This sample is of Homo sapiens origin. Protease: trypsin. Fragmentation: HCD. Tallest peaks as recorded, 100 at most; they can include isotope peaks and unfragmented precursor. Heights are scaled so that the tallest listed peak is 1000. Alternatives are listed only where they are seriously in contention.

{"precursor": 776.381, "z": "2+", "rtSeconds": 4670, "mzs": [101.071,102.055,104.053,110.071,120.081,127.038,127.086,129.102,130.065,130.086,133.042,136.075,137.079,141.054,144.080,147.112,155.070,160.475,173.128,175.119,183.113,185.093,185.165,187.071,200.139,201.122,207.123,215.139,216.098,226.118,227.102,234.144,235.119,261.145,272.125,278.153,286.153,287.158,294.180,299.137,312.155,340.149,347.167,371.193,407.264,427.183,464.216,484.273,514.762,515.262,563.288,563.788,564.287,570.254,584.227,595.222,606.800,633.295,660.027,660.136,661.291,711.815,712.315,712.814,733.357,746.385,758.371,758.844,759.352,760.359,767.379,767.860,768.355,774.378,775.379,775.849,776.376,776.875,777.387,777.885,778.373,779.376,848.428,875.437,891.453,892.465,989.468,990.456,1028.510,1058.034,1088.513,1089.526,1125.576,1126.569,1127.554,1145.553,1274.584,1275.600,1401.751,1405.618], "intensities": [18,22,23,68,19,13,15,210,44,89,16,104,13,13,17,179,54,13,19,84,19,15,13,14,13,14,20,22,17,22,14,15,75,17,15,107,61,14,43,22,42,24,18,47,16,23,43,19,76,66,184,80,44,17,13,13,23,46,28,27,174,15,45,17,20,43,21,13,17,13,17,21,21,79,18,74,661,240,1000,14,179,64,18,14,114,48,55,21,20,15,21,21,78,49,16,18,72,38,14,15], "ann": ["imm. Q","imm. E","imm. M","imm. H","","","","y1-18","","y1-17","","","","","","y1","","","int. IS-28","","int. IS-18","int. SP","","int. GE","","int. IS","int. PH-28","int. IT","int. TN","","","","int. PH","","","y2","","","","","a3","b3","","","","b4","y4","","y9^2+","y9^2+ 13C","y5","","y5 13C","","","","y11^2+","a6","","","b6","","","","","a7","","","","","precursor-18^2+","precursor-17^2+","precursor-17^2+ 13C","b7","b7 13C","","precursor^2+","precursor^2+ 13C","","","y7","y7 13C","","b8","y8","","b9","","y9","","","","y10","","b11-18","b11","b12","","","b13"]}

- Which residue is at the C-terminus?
  K = lysine.

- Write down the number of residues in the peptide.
  14 amino acid residues.

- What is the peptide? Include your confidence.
  (-17.03)-QDISPHITNVGEMK [99%]

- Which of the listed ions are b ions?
  b3, b4, b6, b7, b8, b9, b11, b12 and b13.

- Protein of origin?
  Mitochondrial nicotinamide adenine dinucleotide transporter SLC25A51 (SLC25A51, Q9H1U9), residues 19 to 32; the same sequence is also encoded elsewhere (other genes: 1).

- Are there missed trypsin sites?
  Missed cleavages: none.

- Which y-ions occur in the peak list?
  y1, y2, y4, y5, y7, y8, y9, y10 and y11.